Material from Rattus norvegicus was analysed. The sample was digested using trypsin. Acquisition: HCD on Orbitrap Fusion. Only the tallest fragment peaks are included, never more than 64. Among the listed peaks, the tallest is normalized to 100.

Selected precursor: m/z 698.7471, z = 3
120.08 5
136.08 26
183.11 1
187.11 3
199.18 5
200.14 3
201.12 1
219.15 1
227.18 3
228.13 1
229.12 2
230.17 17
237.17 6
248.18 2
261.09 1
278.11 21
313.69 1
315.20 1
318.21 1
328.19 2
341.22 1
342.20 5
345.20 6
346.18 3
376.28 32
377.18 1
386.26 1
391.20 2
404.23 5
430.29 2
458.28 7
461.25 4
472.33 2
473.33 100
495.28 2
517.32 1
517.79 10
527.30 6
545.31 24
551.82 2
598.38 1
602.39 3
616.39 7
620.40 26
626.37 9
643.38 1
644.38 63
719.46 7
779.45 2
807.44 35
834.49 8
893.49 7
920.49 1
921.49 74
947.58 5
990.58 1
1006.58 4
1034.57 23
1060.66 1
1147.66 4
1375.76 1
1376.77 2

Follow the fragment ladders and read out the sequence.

For the precursor at m/z 698.7471 in charge state 3+, the neutral mass is 2093.219 Da.

Here is the y series, read from the C-terminus and starting from water plus a proton (19.018):
y1 376.28: +357.26 = K(+229.16)
y2 473.33: +97.05 = P
y3 620.40: +147.07 = F
y4 719.46: +99.06 = V
y5 834.49: +115.03 = D
y6 947.58: +113.09 = L/I
y7 1060.66: +113.08 = L/I
What remains between the final y ion and the whole peptide (MH+)? 1033.57 = an unresolved gap

b series from the N-terminal end, starting value H+ (1.007):
b1 345.20: +344.19 = D with the terminal +229.16
b2 458.28: +113.08 = L/I
b3 545.31: +87.03 = S
b4 644.38: +99.07 = V
b5 807.44: +163.06 = Y
b6 921.49: +114.05 = N
b7 1034.57: +113.08 = L/I
b8 1147.66: +113.09 = L/I
b10 1375.76: +228.10 = maybe D + L/I, or E + V, or M + P, or N + N; order not shown

Record: peptide (tmt)-DLSVYNLLLDVFPK(tmt), matched; mass 2093.218 Da, calculated. Note that the steps do not separate L from I.

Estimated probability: 0.99
Annotation:
- 120.08: immonium F
- 136.08: immonium Y
- 183.11: internal LS-H2O
- 187.11: internal SV
- 199.18: internal LL-CO
- 200.14: internal NL-CO
- 201.12: internal LS
- 227.18: internal LL
- 228.13: internal NL
- 229.12: internal LD
- 230.17: tag ion
- 237.17: y2++
- 278.11: internal YN
- 328.19: internal LDV
- 341.22: internal NLL
- 342.20: internal LLD
- 345.20: b1+
- 376.28: y1+
- 377.18: internal VYN
- 391.20: internal YNL
- 430.29: a2+
- 458.28: b2+
- 473.33: y2+
- 517.32: a3+
- 527.30: b3-H2O+
- 545.31: b3+
- 602.39: y3-H2O+
- 616.39: a4+
- 620.40: y3+
- 626.37: b4-H2O+
- 644.38: b4+
- 719.46: y4+
- 779.45: a5+
- 807.44: b5+
- 834.49: y5+
- 893.49: a6+
- 921.49: b6+
- 947.58: y6+
- 1006.58: a7+
- 1034.57: b7+
- 1060.66: y7+
- 1147.66: b8+
- 1375.76: b10+
- 1376.77: b10+ isotope